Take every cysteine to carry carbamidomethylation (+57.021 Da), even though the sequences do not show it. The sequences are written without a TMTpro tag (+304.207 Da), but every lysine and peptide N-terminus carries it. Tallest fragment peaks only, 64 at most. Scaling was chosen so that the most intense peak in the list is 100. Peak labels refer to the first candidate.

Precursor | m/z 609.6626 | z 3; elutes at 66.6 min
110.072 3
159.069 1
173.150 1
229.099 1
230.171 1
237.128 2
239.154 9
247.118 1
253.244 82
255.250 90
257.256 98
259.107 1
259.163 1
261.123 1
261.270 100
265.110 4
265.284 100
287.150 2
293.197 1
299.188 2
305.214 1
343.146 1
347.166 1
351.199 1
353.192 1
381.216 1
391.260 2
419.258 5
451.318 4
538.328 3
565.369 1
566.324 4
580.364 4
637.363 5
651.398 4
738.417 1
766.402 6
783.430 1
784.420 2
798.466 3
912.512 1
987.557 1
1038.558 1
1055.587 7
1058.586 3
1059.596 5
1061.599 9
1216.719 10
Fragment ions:
y1: 451.32
y2: 580.36
b2: 565.37
Imm-H: 110.07
cleaved tag: 305.21
What it could be: {"FICQQEHEK": 0.90}
Mods: only the fixed ones
Calculated monoisotopic mass: 1825.9642 Da
Neutral mass: 1825.966 Da
Stretches of unproven order: F1-I2, C3-H7

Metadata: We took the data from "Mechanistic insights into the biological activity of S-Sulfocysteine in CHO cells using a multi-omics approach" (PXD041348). This sample is of Cricetulus griseus origin. The sample: run type: fraction series; strain: CHO-K1 GS; material: cells; extract: tryptic peptides, high pH reversed-phase fraction; fraction: fraction 3. Enzyme used for proteolysis: trypsin. Mass spectrometer used: timsTOF Pro.